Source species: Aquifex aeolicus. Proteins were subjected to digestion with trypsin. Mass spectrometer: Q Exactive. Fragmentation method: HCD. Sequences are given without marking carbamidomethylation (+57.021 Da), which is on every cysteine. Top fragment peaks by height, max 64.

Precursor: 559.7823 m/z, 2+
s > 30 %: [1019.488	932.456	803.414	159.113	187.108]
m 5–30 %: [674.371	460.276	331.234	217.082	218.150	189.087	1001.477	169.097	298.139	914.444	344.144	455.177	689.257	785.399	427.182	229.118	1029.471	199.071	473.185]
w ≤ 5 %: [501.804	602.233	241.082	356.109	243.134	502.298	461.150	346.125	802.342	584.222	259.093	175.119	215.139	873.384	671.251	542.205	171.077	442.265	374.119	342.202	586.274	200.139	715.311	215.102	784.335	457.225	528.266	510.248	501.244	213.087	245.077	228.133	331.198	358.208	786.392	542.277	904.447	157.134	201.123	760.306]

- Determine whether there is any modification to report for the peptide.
  No reportable modification.

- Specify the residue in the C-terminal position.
  K = lysine.

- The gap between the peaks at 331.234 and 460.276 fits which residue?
  Here the gap is 129.042, a match for glutamate (E) with its residue mass of 129.043.

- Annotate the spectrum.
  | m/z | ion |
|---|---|
| 1019.488 | y9 |
| 932.456 | y8 |
| 803.414 | y7 |
| 159.113 | a2 |
| 187.108 | b2 |
| 674.371 | y6 |
| 460.276 | y4 |
| 331.234 | y3 |
| 217.082 | internal-SE |
| 218.150 | y2 |
| 189.087 | internal-SE-CO |
| 1001.477 | y9-H2O |
| 169.097 | b2-H2O |
| 298.139 | b3-H2O |
| 914.444 | y8-H2O |
| 344.144 | internal-EDV |
| 785.399 | y7-H2O |
| 427.182 | b4-H2O |
| 229.118 | internal-VE |
| 199.071 | internal-SE-H2O |
| 473.185 | internal-EEDV |
| 241.082 | internal-EE-H2O |
| 356.109 | internal-EED-H2O |
| 243.134 | internal-EL |
| 461.150 | internal-SEED |
| 346.125 | internal-SEE |
| 259.093 | internal-EE |
| 215.139 | internal-EL-CO |
| 542.205 | b5-H2O |
| 442.265 | y4-H2O |
| 374.119 | internal-EED |
| 342.202 | internal-VEL |
| 200.139 | y2-H2O |
| 215.102 | internal-DV |
| 510.248 | y9++ |
| 501.244 | y9-H2O++ |
| 245.077 | internal-ED |
| 786.392 | y7-NH3 |
| 201.123 | y2-NH3 |

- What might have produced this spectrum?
  1. VSEEDVELAK 0.99

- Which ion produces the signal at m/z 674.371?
  At m/z 674.371: y6, corresponding to the last 6 residues (DVELAK), charge 1+.

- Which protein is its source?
  Processing protease (ymxG, O67945), residues 343 to 352.

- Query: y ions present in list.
  y2, y3, y4, y6, y7, y8 and y9.